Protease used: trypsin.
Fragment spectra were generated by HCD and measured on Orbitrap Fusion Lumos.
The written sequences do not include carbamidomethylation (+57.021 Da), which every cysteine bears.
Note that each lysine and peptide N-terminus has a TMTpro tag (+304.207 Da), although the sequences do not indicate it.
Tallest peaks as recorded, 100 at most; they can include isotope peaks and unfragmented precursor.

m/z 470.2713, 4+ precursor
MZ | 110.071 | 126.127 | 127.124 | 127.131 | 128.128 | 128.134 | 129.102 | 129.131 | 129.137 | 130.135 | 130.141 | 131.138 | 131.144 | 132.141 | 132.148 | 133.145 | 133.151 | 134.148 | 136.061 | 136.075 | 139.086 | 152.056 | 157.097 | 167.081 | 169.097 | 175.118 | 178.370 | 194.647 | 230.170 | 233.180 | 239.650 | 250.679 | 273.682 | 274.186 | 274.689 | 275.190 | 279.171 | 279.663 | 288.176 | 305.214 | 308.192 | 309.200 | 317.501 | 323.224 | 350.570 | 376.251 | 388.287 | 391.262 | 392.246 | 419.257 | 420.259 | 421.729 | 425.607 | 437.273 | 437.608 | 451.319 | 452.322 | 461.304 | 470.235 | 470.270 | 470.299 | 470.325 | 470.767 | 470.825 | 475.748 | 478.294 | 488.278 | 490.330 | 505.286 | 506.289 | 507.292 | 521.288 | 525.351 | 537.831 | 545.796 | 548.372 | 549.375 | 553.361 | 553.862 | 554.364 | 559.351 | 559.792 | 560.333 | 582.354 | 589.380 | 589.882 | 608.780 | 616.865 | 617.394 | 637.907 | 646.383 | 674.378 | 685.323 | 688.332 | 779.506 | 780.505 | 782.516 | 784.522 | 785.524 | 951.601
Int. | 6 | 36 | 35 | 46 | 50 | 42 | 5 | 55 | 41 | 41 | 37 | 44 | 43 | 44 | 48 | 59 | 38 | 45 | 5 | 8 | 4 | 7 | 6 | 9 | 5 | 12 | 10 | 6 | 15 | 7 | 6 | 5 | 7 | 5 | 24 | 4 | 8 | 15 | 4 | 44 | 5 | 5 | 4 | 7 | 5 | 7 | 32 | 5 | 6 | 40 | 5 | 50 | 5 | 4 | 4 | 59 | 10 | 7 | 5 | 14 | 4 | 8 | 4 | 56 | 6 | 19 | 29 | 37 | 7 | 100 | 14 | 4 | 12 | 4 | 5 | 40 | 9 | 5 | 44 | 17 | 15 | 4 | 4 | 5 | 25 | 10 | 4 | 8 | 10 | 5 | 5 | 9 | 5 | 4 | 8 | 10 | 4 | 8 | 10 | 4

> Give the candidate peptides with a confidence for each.
NSPAGKS(+79.97)PK
Confidence in the match: high

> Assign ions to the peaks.
506.289 [b2], 451.319 [y1], 133.145 [reporter ion], 129.131 [reporter ion], 128.128 [reporter ion], 132.148 [reporter ion], 127.131 [reporter ion], 134.148 [reporter ion], 131.138 [reporter ion], 553.862 [y5-H3PO4 2+], 305.214 [whole tag], 132.141 [reporter ion], 131.144 [reporter ion], 128.134 [reporter ion], 129.137 [reporter ion], 130.135 [reporter ion], 548.372 [y2], 419.257 [b1], 133.151 [reporter ion], 130.141 [reporter ion], 490.330 [int. GK], 126.127 [reporter ion], 127.124 [reporter ion], 488.278 [b2-H2O], 589.380 [y6-H3PO4 2+], 274.689 [y2 2+], 478.294 [a2], 554.364 [y5-H3PO4 2+ isotope], 507.292 [b2 isotope], 470.270 [prec 4+], 525.351 [y4-H3PO4 2+], 617.394 [y3-H3PO4], 589.882 [y6-H3PO4 2+ isotope], 452.322 [y1 isotope], 674.378 [b4], 549.375 [y2 isotope], 616.865 [b7-H3PO4 2+], 169.097 [int. PA], 309.200 [y3-H3PO4 2+], 420.259 [b1 isotope], 391.262 [a1], 637.907 [y7-H3PO4 2+], 582.354 [b6 2+], 646.383 [a4], 275.190 [y2 2+ isotope]

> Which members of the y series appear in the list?
y1 and y2.